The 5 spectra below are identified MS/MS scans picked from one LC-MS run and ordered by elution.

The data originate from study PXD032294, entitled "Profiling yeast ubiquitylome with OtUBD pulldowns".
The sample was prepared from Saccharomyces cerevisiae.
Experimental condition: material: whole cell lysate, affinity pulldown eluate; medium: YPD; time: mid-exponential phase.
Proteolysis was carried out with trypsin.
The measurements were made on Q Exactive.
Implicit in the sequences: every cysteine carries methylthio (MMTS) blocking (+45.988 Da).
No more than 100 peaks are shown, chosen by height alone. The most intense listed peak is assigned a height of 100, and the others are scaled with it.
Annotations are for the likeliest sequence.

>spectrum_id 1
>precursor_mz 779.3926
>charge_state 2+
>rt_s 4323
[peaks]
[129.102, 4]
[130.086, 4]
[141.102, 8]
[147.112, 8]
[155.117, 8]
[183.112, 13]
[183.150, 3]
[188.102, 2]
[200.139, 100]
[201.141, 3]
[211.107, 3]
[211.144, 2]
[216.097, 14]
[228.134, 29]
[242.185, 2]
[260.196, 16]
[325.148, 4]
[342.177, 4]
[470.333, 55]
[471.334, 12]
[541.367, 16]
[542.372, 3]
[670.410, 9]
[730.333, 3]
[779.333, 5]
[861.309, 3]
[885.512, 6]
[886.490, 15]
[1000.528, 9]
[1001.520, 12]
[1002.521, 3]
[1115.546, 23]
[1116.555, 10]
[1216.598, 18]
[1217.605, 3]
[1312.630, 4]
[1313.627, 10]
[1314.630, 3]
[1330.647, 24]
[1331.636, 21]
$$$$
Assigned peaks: 129.102 (y1-H2O), 130.086 (y1-NH3), 147.112 (y1), 183.150 (internal PI-CO), 188.102 (internal NT-CO), 200.139 (a2), 201.141 (a2 iso1), 211.107 (b2-NH3), 211.144 (internal PI), 216.097 (internal NT), 228.134 (b2), 242.185 (y2-H2O), 260.196 (y2), 325.148 (b3-NH3), 342.177 (b3), 470.333 (y4), 471.334 (y4 iso1), 541.367 (y5), 542.372 (y5 iso1), 670.410 (y6), 1000.528 (y9), 1115.546 (y10), 1116.555 (y10 iso1), 1216.598 (y11), 1217.605 (y11 iso1), 1312.630 (y12-H2O), 1313.627 (y12-NH3), 1314.630 (y12-NH3 iso1), 1330.647 (y12)
Likeliest peptide: NINTN[Deamidated]DSQEAPILK (0.90) / NINTNDSQ[Deamidated]EAPILK (0.10)
Calculated mass: 1556.7682 Da
Cleavages seen: 9 of 13
Protein match: Transcriptional activator of sulfur metabolism MET4 (MET4, P32389)

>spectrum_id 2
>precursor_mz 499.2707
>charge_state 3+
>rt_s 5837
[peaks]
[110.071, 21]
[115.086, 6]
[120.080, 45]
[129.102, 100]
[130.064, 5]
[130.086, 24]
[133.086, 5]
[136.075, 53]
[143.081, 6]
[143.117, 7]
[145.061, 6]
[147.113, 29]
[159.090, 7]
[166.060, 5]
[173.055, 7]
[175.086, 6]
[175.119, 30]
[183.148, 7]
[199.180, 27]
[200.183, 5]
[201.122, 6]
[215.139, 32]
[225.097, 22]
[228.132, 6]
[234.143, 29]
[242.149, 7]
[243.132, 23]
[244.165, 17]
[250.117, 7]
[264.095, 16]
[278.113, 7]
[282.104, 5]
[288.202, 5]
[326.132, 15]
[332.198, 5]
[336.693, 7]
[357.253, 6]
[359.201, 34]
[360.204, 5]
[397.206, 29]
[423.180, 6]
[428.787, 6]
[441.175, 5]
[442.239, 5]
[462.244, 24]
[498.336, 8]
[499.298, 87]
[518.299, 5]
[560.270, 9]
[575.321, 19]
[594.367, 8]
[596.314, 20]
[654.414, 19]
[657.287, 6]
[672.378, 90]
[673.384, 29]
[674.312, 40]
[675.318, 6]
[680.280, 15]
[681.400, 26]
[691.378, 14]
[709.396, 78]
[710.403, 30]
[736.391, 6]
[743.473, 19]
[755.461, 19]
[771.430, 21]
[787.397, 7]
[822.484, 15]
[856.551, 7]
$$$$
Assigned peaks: 129.102 (y1-H2O), 130.086 (y1-NH3), 136.075 (imm(Y)), 145.061 (a2), 147.113 (y1), 173.055 (b2), 234.143 (y2), 397.206 (y3), 441.175 (internal NYY), 442.239 (b4), 560.270 (y4), 596.314 (b6), 657.287 (y5-NH3), 674.312 (y5), 675.318 (y5 iso1), 681.400 (a7), 709.396 (b7), 710.403 (b7 iso1), 787.397 (y6), 822.484 (b8)
Likeliest peptide: N[Deamidated]GLRPGLINYYSK (0.90)
Calculated mass: 1494.7831 Da
Cleavages seen: 9 of 12
Protein match: Protein YIP5 (YIP5, P53108)

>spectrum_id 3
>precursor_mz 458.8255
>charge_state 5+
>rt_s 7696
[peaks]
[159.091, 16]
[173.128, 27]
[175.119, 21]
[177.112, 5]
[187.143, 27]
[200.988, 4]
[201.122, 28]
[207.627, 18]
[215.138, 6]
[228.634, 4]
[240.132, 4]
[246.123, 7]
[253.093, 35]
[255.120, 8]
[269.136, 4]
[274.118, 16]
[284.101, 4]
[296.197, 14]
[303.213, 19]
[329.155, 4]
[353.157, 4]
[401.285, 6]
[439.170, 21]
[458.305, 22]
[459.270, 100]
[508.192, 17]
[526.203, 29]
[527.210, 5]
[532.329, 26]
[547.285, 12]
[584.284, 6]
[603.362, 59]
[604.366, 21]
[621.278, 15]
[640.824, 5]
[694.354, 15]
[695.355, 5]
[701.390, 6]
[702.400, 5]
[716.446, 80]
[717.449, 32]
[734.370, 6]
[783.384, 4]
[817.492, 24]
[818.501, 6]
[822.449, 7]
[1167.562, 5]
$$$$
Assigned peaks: 159.091 (imm(W)), 175.119 (y1), 207.627 (y3-H2O++), 253.093 (b2), 303.213 (y2), 439.170 (b3), 508.192 (b4-H2O), 526.203 (b4), 527.210 (b4 iso1), 547.285 (y4), 584.284 (y9++), 621.278 (b5-H2O), 640.824 (y10++), 694.354 (y5), 695.355 (y5 iso1), 822.449 (y6), 1167.562 (y9)
Likeliest peptide: DHWSIPSWIDTEKFDEKR via the M+1 peak (0.99)
Calculated mass: 2288.0862 Da
Cleavages seen: 10 of 17
Protein match: Probable mannosyltransferase KTR3 (KTR3, P38130)

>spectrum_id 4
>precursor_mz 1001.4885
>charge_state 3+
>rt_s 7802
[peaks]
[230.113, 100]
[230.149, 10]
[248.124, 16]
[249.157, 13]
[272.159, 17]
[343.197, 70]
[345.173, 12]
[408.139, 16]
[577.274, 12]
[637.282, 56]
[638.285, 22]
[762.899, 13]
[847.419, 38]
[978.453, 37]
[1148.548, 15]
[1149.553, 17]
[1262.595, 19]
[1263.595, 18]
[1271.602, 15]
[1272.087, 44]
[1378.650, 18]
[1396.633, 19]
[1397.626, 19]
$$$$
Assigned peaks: 230.113 (y3-H2O), 230.149 (b2), 248.124 (y3), 272.159 (internal LGT), 343.197 (y4-H2O), 345.173 (b3), 408.139 (internal DYE), 577.274 (internal PLHND), 637.282 (b5), 638.285 (b5 iso1), 847.419 (b7), 978.453 (b8), 1148.548 (b10-H2O), 1149.553 (b10-H2O iso1), 1262.595 (b23-H2O++), 1271.602 (b23++), 1378.650 (y14-NH3), 1396.633 (b12), 1397.626 (b12 iso1)
Likeliest peptide: TKDYEPLMSTETPLPLHNDNSGTVLGTA via the M+1 peak (0.85)
Calculated mass: 3000.4386 Da
Cleavages seen: 8 of 27
Protein match: Rhomboid-type serine protease 2 (RBD2, Q12270)

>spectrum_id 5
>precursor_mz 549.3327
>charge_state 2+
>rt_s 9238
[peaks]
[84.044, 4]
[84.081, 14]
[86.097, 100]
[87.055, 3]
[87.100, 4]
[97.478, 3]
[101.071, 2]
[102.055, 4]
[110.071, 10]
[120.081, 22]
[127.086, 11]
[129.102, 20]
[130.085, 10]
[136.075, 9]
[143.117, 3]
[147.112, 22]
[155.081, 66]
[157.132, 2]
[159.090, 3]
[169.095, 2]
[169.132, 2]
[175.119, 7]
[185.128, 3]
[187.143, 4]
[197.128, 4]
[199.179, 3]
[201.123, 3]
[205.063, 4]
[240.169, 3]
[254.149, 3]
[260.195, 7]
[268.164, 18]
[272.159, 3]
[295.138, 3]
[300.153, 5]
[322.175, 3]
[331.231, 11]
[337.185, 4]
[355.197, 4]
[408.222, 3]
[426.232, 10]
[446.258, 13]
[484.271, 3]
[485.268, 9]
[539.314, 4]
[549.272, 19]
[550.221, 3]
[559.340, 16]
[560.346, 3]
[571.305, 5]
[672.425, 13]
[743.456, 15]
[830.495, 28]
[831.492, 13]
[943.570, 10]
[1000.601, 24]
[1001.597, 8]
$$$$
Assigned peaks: 84.081 (imm(K-NH3)), 86.097 (imm(L/I)), 87.100 (imm(L/I) iso1), 127.086 (a2), 129.102 (y1-H2O), 130.085 (y1-NH3), 147.112 (y1), 155.081 (b2), 157.132 (internal AI-CO), 185.128 (internal AI), 201.123 (internal LS), 240.169 (a3), 254.149 (internal LSA-H2O), 260.195 (y2), 268.164 (b3), 272.159 (internal LSA), 300.153 (internal IDA), 331.231 (y3), 337.185 (b4-H2O), 355.197 (b4), 408.222 (b5-H2O), 426.232 (b5), 446.258 (y4), 539.314 (b6), 559.340 (y5), 560.346 (y5 iso1), 672.425 (y6), 743.456 (y7), 830.495 (y8), 831.492 (y8 iso1), 943.570 (y9), 1000.601 (y10), 1001.597 (y10 iso1)
Likeliest peptide: PGLSAIIDALK (0.99)
Calculated mass: 1096.6492 Da
Cleavages seen: 10 of 10